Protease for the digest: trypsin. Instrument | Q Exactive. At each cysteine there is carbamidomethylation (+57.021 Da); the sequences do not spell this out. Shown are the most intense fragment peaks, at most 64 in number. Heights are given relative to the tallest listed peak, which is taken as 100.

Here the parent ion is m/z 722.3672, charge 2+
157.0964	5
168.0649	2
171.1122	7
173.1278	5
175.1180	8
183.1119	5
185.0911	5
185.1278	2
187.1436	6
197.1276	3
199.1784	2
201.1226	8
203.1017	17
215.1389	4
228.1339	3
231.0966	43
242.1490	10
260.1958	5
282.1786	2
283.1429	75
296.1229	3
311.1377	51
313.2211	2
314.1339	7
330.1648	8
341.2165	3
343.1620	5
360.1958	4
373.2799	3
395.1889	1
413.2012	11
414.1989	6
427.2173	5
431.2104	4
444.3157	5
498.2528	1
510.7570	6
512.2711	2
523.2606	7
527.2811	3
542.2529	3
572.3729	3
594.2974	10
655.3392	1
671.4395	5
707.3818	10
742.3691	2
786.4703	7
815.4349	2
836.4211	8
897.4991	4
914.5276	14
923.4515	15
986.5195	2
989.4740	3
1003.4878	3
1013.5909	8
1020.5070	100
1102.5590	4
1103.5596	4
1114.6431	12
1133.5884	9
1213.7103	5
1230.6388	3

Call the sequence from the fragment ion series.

At charge 2+, a precursor m/z of 722.3672 gives a neutral mass of 1442.720 Da.

The y series is read from the C-terminus and starts from water plus a proton (19.018):
y1 175.1180: +156.1002 = R
y3 360.1958: +185.0778 = a mass that would fit A + N, or G + Q
y4 523.2606: +163.0648 = Y
y5 594.2974: +71.0368 = A
y6 707.3818: +113.0844 = L/I
y7 836.4211: +129.0393 = E
y8 923.4515: +87.0304 = S
y9 1020.5070: +97.0555 = P
y10 1133.5884: +113.0814 = L/I
From the end of the y ladder to the whole peptide (MH+): 310.14 = a mass that would fit F + Y

Together the steps give <310.14>LPSELAY<185.0778>R, with each open stretch written as its mass. L is written for L/I.

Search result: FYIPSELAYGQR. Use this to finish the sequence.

FY accounts for the 310.14 gap (calc. 310.132).
GQ accounts for the 185.0778 gap (calc. 185.080).
The whole peptide comes to 1442.719 Da, against 1442.720 measured.

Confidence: 99%
Fragment assignments: 157.10: int(PS-CO) | 175.12: y1 | 185.09: int(PS) | 185.13: int(LA) | 283.14: a2 | 296.12: int(PSE-H2O) | 311.14: b2 | 314.13: int(PSE) | 330.16: int(SEL) | 360.20: y3 | 427.22: int(IPSE) | 498.25: int(PSELA) | 510.76: y9²⁺ | 523.26: y4 | 594.30: y5 | 707.38: y6 | 836.42: y7 | 923.45: y8 | 1003.49: y9-NH3 | 1020.51: y9 | 1133.59: y10